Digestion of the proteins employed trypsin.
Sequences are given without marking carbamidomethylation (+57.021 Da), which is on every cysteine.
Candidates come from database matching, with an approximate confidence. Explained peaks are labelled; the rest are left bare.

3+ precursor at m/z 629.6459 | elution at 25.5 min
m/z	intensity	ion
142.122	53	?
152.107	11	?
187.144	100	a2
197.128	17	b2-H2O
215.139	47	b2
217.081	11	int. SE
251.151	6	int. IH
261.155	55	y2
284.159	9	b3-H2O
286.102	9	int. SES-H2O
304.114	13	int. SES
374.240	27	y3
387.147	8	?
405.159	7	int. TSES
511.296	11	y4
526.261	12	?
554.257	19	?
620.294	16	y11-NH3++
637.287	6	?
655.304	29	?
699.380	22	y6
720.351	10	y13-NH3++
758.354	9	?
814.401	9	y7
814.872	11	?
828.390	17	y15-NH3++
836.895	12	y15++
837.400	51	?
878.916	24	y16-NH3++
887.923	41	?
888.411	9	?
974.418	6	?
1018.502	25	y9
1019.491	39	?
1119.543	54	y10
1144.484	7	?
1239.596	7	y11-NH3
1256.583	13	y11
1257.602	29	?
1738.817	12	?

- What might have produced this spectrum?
  1. ITSESIHTGFDSTHINK | almost certain

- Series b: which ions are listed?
  b2.